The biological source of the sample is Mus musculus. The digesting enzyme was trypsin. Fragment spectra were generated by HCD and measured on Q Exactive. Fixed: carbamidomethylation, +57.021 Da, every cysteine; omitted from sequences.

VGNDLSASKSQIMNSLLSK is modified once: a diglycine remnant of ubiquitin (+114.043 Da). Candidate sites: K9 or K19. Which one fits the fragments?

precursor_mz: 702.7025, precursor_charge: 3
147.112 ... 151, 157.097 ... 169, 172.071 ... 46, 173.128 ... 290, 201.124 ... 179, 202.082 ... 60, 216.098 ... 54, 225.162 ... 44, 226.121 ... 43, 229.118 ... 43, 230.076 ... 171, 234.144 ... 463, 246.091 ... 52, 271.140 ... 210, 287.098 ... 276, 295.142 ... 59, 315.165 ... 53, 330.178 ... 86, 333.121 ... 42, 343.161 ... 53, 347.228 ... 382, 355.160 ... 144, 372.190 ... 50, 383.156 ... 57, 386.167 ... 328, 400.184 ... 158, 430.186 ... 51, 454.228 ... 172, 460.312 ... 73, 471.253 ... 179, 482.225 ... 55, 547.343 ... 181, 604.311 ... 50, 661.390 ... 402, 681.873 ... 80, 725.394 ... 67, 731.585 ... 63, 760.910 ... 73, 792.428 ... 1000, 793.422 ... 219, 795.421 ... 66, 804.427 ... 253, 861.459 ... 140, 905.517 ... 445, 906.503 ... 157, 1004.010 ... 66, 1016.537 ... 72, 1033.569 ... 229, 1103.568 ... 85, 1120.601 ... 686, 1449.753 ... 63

ion(s): y2 at 234.144, y7 at 792.428 and y10 at 1120.601 | fits: K9 | does not fit: K19. The modification is on K9: VGNDLSASK[GG]SQIMNSLLSK.

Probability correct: 99%
Matched peaks: 792.428 y7, 1120.601 y10, 234.144 y2, 905.517 y8, 661.390 y6, 347.228 y3, 386.167 b4, 173.128 int. LS-CO, 287.098 int. GND, 804.427 y14++, 1033.569 y9, 271.140 b3, 547.343 y5, 201.124 int. LS, 230.076 int. ND, 157.097 b2, 400.184 int. GNDL, 147.112 y1, 330.178 int. SK[GG], 1103.568 y10-NH3, 681.873 y11++, 760.910 y13++, 460.312 y4, 1016.537 y9-NH3, 725.394 y12++, 1004.010 y18++, 795.421 y14-H2O++, 202.082 int. NS, 482.225 b5-NH3, 216.098 int. SQ, 315.165 int. NSL, 343.161 int. NDL, 246.091 int. MN, 172.071 int. GN, 229.118 int. DL, 333.121 int. MNS